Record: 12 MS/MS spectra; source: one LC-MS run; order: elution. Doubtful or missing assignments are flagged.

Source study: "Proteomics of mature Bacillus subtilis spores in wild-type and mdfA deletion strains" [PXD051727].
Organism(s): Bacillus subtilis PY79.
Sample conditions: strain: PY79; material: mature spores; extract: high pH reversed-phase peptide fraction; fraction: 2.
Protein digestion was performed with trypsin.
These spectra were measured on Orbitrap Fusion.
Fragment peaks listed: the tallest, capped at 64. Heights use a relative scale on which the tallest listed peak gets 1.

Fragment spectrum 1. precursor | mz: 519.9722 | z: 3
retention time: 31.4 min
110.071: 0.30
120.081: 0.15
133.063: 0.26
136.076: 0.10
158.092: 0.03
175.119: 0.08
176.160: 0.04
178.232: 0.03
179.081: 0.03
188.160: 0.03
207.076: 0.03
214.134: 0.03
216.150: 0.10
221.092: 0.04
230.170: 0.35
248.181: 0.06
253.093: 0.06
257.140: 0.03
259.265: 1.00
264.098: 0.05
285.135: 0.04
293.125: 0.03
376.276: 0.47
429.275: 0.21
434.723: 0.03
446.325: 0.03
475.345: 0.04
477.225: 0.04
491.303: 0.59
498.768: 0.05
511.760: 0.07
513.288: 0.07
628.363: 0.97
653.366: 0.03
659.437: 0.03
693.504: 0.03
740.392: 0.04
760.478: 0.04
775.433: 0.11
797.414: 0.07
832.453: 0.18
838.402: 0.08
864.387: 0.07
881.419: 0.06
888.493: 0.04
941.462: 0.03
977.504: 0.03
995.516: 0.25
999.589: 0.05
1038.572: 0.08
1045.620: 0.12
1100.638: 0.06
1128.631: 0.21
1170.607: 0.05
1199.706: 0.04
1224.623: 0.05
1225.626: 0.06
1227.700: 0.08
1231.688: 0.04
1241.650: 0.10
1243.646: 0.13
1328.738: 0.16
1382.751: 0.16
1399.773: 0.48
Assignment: (tmt)-PADK(tmt)EEVVGR [0.80] / anything else [0.20]
Fragment ions: 175.119 is y1, 1045.620 is y7, 1231.688 is y9, 513.288 is b3, 999.589 is b5, 1128.631 is b6, 1227.700 is b7, 158.092 is y1-17, 1100.638 is a6, 1199.706 is a7, 230.170 is intact tag

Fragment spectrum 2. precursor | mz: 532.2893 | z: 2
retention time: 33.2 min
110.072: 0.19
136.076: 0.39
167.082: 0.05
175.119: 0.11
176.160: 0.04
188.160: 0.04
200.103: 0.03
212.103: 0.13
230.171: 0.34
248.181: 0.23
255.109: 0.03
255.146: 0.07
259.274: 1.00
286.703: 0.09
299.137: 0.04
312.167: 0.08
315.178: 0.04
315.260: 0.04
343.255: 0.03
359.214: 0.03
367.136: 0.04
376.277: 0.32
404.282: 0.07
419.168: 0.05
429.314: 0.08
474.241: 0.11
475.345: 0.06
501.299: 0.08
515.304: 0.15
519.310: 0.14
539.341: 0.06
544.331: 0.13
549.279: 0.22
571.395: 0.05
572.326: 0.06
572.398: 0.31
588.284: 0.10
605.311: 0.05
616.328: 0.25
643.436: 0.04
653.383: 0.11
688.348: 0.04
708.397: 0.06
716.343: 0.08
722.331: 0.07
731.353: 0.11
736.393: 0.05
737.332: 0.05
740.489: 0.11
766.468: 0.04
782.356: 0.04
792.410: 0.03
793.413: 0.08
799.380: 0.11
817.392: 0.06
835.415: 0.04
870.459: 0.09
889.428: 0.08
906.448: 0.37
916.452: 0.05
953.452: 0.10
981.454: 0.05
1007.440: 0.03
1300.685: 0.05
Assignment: (tmt)-LGN(deam)GYGPR [0.70] / anything else [0.30]
Fragment ions: 175.119 is y1, 549.279 is y5, 343.255 is b1, 515.304 is b3, 572.326 is b4, 792.410 is b6, 255.146 is y2-17, 312.167 is y3-17, 315.260 is a1, 544.331 is a4, 136.076 is imm Y, 230.171 is intact tag

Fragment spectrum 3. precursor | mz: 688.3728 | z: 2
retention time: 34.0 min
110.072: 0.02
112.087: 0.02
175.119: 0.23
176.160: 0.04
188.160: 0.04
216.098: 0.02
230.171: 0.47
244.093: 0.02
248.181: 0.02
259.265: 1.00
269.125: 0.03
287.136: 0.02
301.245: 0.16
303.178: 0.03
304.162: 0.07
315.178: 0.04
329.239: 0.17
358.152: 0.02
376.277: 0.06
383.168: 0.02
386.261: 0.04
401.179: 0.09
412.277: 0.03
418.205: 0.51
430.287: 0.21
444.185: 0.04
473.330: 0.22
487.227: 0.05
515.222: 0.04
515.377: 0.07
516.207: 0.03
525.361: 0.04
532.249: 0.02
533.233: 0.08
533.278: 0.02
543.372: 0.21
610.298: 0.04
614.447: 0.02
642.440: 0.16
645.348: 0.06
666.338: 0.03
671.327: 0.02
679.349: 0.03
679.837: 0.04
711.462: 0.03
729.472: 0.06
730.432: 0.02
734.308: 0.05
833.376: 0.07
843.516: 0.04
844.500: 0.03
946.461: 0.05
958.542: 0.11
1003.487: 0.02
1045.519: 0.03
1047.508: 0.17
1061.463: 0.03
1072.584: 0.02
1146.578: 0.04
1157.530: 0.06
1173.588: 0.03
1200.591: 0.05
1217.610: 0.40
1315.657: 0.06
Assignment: (tmt)-VTIVSNN(deam)NER [0.98]
PTMs: a TMT 6/10/11-plex tag on the N-terminus and deamidation on N7
Precursor mass error: +0.3 ppm
Matched intensity: 55%
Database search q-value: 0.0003
Taxon: Bacillus subtilis
Fragment ions: 175.119 is y1, 304.162 is y2, 418.205 is y3, 533.233 is y4, 734.308 is y6, 833.376 is y7, 946.461 is y8, 1047.508 is y9, 329.239 is b1, 430.287 is b2, 543.372 is b3, 642.440 is b4, 729.472 is b5, 843.516 is b6, 958.542 is b7, 1072.584 is b8, 287.136 is y2-17, 401.179 is y3-17, 515.222 is y4-18, 516.207 is y4-17, 412.277 is b2-18, 525.361 is b3-18, 711.462 is b5-18, 301.245 is a1, 515.377 is a3, 614.447 is a4, 216.098 is internal NE-28, 244.093 is internal NE, 112.087 is imm R-17, 230.171 is intact tag

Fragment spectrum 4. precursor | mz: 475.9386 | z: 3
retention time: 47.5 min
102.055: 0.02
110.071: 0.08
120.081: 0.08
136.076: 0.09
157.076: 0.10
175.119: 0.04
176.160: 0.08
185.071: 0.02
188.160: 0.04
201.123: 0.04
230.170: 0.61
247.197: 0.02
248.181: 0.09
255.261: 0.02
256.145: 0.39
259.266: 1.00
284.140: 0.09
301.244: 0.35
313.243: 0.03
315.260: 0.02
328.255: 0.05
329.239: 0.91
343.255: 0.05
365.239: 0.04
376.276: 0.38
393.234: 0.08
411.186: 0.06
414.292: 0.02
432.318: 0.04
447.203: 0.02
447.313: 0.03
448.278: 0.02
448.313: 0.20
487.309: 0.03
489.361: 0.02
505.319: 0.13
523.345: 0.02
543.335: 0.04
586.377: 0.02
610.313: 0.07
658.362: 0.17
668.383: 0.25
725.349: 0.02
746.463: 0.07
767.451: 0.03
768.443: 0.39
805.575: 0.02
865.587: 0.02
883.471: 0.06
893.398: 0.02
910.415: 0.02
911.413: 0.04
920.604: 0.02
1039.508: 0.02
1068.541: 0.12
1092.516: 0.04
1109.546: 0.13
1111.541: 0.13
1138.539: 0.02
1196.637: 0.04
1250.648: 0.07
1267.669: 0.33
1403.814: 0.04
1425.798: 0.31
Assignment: (tmt)-LAEDIQEK(tmt) plus a sodium ion in place of a proton (+21.982 Da), site not determined [0.40] / anything else [0.60]
Fragment ions: 376.276 is y1, 768.443 is y4, 883.471 is y5, 343.255 is b1, 414.292 is b2, 543.335 is b3, 658.362 is b4, 315.260 is a1, 1425.798 is precursor, 102.055 is imm E, 230.170 is intact tag

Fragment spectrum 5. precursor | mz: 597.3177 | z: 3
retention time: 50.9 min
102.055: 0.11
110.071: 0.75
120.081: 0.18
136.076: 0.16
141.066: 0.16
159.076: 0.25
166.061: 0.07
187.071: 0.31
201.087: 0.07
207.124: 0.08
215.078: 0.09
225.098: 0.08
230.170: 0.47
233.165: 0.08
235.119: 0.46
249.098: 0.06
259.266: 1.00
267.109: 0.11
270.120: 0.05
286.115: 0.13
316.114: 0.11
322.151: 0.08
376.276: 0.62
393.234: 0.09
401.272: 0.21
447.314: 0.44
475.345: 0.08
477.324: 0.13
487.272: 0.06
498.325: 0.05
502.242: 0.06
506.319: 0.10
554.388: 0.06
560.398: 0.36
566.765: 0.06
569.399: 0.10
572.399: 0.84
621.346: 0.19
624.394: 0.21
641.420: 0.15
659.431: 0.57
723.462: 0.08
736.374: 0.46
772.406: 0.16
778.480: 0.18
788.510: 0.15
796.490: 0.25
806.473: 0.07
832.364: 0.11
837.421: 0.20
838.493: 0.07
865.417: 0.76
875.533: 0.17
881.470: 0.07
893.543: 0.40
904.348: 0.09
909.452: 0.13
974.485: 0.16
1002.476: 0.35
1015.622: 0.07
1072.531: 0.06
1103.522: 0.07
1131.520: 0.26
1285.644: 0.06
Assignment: GEEAFISYPHSPVK(tmt) [0.99]
PTMs: a TMT 6/10/11-plex tag on K14
Precursor mass error: +3.5 ppm
Matched intensity: 44%
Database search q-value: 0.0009
Taxon: Bacillus subtilis
Fragment ions: 376.276 is y1, 475.345 is y2, 572.399 is y3, 659.431 is y4, 796.490 is y5, 893.543 is y6, 187.071 is b2, 316.114 is b3, 1131.520 is b10, 554.388 is y3-18, 641.420 is y4-18, 778.480 is y5-18, 875.533 is y6-18, 159.076 is a2, 1103.522 is a10, 322.151 is internal PHS, 102.055 is imm E, 110.071 is imm H, 120.081 is imm F, 136.076 is imm Y, 230.170 is intact tag

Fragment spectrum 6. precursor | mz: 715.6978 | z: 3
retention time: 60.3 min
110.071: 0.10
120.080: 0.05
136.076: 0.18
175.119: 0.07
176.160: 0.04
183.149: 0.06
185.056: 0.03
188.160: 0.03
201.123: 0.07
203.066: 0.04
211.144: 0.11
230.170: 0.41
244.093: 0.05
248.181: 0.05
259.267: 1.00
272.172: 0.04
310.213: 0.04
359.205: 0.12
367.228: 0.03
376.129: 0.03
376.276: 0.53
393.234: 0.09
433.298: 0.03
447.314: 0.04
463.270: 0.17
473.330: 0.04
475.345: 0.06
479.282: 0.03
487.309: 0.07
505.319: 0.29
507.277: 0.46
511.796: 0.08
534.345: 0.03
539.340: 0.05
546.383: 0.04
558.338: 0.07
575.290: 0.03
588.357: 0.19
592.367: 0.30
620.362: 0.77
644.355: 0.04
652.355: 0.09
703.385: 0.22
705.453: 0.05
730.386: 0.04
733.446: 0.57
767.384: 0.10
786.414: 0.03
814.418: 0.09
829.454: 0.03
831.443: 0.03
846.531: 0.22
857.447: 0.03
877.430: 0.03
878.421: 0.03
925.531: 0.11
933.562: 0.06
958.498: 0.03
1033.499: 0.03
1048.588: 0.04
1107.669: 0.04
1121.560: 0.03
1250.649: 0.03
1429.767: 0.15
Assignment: (tmt)-YNIILSN(deam)SDQN(deam)M(ox)EK(tmt) [0.98]
PTMs: a TMT 6/10/11-plex tag on the N-terminus, deamidation on N7, deamidation on N11, oxidation on M12 and a TMT 6/10/11-plex tag on K14
Precursor mass error: +0.1 ppm
Matched intensity: 62%
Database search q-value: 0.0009
Taxon: Bacillus subtilis
Fragment ions: 376.276 is y1, 505.319 is y2, 652.355 is y3, 767.384 is y4, 393.234 is b1, 507.277 is b2, 620.362 is b3, 733.446 is b4, 846.531 is b5, 933.562 is b6, 1048.588 is b7, 1250.649 is b9, 487.309 is y2-18, 588.357 is y3-64, 703.385 is y4-64, 831.443 is y5-64, 877.430 is y5-18, 878.421 is y5-17, 1033.499 is y7-64, 479.282 is a2, 592.367 is a3, 705.453 is a4, 185.056 is internal SN(deam)-18, 201.123 is internal LS, 203.066 is internal SN(deam), 244.093 is internal DQ, 136.076 is imm Y, 230.170 is intact tag

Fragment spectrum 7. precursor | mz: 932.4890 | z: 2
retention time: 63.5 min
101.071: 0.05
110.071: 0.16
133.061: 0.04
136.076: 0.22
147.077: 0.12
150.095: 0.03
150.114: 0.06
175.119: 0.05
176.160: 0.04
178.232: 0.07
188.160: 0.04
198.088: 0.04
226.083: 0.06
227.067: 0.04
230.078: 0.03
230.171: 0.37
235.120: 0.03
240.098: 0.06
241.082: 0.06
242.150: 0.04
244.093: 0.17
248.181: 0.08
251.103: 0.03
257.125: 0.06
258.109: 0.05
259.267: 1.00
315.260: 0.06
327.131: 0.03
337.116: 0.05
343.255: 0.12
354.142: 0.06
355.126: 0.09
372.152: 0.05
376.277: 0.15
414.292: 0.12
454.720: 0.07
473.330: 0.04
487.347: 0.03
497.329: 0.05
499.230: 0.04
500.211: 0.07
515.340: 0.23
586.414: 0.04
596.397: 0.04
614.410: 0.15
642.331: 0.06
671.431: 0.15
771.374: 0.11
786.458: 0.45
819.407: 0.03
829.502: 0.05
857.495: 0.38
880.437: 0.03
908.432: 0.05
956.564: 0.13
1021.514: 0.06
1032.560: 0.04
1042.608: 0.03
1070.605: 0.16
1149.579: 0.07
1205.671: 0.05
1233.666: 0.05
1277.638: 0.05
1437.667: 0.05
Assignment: (tmt)-IATVGDAVNYIQNQQ selected as M+1 [0.70] / (tmt)-IATVGDAVNYIQ(deam)NQQ [0.05] / anything else [0.25]
Fragment ions, assuming the first: 147.077 is y1, 343.255 is b1, 414.292 is b2, 515.340 is b3, 614.410 is b4, 671.431 is b5, 786.458 is b6, 857.495 is b7, 956.564 is b8, 1070.605 is b9, 1233.666 is b10, 257.125 is y2-18, 258.109 is y2-17, 372.152 is y3-17, 499.230 is y4-18, 500.211 is y4-17, 497.329 is b3-18, 596.397 is b4-18, 315.260 is a1, 487.347 is a3, 586.414 is a4, 829.502 is a7, 1042.608 is a9, 1205.671 is a10, 242.150 is internal IQ, 244.093 is internal GDA, 101.071 is imm Q, 136.076 is imm Y, 230.171 is intact tag

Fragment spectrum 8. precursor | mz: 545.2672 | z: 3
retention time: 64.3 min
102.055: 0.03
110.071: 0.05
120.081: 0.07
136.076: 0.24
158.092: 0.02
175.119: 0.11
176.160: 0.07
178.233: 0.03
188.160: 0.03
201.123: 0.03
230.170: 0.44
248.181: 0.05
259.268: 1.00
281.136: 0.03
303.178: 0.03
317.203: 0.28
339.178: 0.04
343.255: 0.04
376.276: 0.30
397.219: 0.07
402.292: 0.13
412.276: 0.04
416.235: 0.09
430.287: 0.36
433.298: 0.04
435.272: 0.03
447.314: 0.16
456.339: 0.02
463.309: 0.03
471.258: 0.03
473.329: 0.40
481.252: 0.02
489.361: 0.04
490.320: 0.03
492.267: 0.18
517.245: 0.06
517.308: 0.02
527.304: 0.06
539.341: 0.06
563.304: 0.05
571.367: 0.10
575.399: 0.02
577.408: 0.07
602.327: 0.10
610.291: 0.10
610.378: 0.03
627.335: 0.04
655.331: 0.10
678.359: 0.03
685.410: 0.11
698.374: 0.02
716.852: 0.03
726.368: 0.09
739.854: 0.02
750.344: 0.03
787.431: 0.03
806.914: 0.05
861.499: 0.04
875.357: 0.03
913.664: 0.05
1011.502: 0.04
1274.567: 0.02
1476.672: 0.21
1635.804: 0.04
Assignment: (tmt)-FDYANDNEFIR selected as M+1 [0.70] / anything else [0.30]
Fragment ions: 175.119 is y1, 435.272 is y3, 678.359 is y5, 492.267 is b2, 655.331 is b3, 726.368 is b4, 158.092 is y1-17, 627.335 is a3, 698.374 is a4, 102.055 is imm E, 120.081 is imm F, 136.076 is imm Y, 230.170 is intact tag

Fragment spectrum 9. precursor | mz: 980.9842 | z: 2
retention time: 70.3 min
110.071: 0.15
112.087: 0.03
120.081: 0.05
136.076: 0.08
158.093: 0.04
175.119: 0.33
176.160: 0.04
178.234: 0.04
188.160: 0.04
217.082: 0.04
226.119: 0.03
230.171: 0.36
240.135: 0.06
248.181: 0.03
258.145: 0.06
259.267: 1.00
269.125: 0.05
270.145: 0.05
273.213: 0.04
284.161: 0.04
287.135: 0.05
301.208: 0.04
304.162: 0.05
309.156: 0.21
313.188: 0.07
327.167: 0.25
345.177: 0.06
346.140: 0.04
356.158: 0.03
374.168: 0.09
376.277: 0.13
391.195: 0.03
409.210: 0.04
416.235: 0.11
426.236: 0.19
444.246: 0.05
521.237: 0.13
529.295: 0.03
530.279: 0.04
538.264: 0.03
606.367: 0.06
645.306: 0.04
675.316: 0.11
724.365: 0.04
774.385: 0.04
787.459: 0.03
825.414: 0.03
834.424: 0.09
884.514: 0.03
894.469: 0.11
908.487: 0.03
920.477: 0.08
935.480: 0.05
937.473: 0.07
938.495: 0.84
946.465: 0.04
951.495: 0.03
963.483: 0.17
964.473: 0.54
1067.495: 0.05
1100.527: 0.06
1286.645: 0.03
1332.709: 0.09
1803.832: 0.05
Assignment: (tmt)-SENDVYEYLSAGVER selected as M+1 [0.65] / anything else [0.35]
Fragment ions: 175.119 is y1, 304.162 is y2, 894.469 is y8, 675.316 is b4, 774.385 is b5, 158.093 is y1-17, 287.135 is y2-17, 112.087 is imm R-17, 136.076 is imm Y, 230.171 is intact tag

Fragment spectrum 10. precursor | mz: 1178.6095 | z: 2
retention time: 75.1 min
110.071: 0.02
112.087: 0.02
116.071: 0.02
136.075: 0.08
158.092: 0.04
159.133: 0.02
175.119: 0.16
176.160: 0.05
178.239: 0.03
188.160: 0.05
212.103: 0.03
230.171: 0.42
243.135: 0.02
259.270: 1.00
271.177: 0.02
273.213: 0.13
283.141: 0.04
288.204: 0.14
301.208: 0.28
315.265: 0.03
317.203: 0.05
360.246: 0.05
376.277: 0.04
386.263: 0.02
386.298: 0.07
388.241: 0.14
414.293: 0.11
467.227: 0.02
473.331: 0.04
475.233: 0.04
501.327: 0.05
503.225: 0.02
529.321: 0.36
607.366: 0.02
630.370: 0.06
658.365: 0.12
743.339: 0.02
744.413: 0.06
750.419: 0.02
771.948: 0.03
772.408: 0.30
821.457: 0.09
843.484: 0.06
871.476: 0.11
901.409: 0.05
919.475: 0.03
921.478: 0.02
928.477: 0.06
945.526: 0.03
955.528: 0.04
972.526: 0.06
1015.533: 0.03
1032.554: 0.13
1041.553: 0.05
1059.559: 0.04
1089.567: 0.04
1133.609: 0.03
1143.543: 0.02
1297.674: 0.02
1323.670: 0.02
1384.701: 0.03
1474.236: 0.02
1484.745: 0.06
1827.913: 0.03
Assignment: (tmt)-AIDENVTSYTPNAGYLELR selected as M+1 [0.99]
PTMs: a TMT 6/10/11-plex tag on the N-terminus
Matched intensity: 61%
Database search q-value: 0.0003
Taxon: Bacillus subtilis
Fragment ions: 175.119 is y1, 288.204 is y2, 750.419 is y6, 821.457 is y7, 1032.554 is y9, 1133.609 is y10, 1484.745 is y13, 301.208 is b1, 414.293 is b2, 529.321 is b3, 658.365 is b4, 772.408 is b5, 871.476 is b6, 972.526 is b7, 1059.559 is b8, 1323.670 is b10, 158.092 is y1-17, 271.177 is y2-17, 1015.533 is y9-17, 1041.553 is b8-18, 273.213 is a1, 386.298 is a2, 501.327 is a3, 630.370 is a4, 744.413 is a5, 843.484 is a6, 212.103 is internal PN, 243.135 is internal LE, 283.141 is internal PNA, 503.225 is internal PNAGY, 112.087 is imm R-17, 136.075 is imm Y, 230.171 is intact tag

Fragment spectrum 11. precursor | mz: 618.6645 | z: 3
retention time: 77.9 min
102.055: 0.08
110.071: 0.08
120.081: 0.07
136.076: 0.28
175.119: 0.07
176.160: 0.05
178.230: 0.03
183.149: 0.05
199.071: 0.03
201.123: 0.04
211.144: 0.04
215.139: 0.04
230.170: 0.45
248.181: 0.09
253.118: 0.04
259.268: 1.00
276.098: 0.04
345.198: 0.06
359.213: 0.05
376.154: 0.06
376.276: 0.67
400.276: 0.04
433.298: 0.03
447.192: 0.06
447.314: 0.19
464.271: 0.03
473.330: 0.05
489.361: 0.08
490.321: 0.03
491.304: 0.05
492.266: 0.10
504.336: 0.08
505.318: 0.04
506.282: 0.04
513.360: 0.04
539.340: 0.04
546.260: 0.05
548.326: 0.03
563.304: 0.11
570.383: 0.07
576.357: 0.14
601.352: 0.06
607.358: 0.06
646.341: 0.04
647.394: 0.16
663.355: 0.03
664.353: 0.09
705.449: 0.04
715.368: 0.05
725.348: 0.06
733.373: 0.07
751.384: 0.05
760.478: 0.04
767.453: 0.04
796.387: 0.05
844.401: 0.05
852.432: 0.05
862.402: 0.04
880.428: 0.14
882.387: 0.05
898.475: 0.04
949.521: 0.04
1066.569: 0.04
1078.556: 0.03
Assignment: no confident match

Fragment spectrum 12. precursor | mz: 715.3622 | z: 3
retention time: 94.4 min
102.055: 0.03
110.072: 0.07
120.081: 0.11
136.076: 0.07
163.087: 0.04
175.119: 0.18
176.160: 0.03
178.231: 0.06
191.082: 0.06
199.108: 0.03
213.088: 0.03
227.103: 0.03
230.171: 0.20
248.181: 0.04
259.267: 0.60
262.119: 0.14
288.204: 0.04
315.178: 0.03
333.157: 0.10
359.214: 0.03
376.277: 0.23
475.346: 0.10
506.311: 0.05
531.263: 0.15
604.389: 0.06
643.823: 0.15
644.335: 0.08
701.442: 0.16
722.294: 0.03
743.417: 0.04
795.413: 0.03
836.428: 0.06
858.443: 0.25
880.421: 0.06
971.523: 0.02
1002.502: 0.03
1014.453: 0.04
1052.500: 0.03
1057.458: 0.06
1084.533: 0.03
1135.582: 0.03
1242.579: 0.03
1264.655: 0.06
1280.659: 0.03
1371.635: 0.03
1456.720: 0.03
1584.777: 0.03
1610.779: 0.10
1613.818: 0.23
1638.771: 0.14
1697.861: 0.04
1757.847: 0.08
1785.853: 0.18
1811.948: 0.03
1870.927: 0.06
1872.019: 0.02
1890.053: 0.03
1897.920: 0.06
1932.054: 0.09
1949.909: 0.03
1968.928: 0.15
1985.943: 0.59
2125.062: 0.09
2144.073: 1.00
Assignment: (tmt)-EGDLVDIVSESGGEFLAR with a sodium ion in place of a proton (+21.982 Da) (unlocalised) [0.90]
Taxon: Bacillus subtilis
Fragment ions: 175.119 is y1, 506.311 is y4, 836.428 is y8, 643.823 is y12^2, 1613.818 is y15, 359.214 is b1, 531.263 is b3, 743.417 is b5, 858.443 is b6, 971.523 is b7, 1638.771 is b14, 1785.853 is b15, 1057.458 is y10-17, 1610.779 is a14, 1757.847 is a15, 2144.073 is precursor, 102.055 is imm E, 120.081 is imm F, 230.171 is intact tag